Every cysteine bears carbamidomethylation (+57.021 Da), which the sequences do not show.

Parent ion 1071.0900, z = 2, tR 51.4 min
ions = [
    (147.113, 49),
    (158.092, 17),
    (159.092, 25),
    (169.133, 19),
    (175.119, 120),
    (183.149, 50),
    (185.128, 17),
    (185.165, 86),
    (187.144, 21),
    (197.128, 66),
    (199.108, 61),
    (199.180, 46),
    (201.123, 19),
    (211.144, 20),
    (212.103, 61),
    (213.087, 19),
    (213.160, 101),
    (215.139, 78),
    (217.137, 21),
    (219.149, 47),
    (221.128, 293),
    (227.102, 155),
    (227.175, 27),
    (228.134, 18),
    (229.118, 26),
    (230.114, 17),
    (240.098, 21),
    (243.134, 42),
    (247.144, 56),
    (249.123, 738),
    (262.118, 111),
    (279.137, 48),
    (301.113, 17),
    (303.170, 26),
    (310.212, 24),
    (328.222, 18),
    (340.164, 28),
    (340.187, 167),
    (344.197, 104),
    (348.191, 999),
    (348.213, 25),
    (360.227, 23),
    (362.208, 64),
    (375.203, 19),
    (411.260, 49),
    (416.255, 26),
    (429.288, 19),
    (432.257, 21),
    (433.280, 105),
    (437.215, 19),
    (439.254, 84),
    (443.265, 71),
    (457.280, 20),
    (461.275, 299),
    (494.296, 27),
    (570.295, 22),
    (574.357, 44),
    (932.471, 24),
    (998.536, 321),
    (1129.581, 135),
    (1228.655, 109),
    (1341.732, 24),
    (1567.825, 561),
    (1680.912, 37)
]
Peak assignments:
158.092 y1-NH3
175.119 y1
183.149 internal IP-CO
185.165 internal VI-CO
199.108 internal PE-CO
199.180 internal II-CO
211.144 internal IP
212.103 internal PN
213.160 internal VI
215.139 internal EL-CO
219.149 internal FV-CO
221.128 a2
227.102 internal PE
227.175 internal II
228.134 internal QV
243.134 internal EL
247.144 internal FV
249.123 b2
340.164 internal PNQ
340.187 internal IPE
344.197 internal LVM
348.191 b3
360.227 internal FVI
432.257 y4
433.280 a4
439.254 internal PELV
443.265 b4-H2O
461.275 b4
570.295 internal PELVM
574.357 b5
998.536 y9
1129.581 y10
1228.655 y11
1341.732 y12
1567.825 y14
1680.912 y15
Top candidate: TFVIIPELVMPNQQVASVR (99%)
Chemical formula: C97H161N25O27S
Precursor mass error: -2.8 ppm
Bond coverage: 10 of 18
Measured neutral mass: 2140.165 Da
Stretches of unproven order: T1-F2, P6-E7, P11-V15, A16-V18

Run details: Proteins were cut into peptides with trypsin. Peptides were fragmented with HCD and the spectra were recorded on Q Exactive.